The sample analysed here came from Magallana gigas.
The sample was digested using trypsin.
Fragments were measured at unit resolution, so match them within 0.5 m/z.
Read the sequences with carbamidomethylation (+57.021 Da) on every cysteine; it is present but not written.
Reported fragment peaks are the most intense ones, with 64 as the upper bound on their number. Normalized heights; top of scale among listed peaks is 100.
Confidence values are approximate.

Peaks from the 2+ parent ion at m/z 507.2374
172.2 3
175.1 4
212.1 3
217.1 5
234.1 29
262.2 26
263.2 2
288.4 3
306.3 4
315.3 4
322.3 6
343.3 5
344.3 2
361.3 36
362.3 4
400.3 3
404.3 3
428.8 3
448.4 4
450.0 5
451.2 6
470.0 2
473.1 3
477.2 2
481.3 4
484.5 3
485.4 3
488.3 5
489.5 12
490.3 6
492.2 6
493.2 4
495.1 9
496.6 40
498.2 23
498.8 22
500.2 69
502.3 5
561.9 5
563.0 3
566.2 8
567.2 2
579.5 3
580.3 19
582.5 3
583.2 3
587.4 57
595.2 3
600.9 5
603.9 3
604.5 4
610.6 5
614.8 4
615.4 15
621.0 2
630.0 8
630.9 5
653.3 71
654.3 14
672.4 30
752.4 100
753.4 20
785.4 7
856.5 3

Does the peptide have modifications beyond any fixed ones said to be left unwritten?
None to report.

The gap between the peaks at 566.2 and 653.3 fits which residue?
The match is serine (S): gap 87.1, residue mass 87.0.

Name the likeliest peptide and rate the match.
  NFVSDEFR	99%

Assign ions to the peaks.
175.1	y(1) +R
322.3	y(2) +F
451.2	y(3) +E
566.2	y(4) +D
653.3	y(5) +S
752.4	y(6) +V
262.2	b(2) +NF
361.3	b(3) +V
448.4	b(4) +S
343.3	b(3)-H2O
234.1	a(2)
498.2	prec-H2O++
362.3	b(3) M+1
567.2	y(4) M+1
654.3	y(5) M+1
753.4	y(6) M+1

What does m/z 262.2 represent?
The identity of the m/z 262.2 peak is b(2): the first 2 residues (NF), charge 1+.

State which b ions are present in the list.
b2, b3 and b4.

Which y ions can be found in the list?
y1, y2, y3, y4, y5 and y6.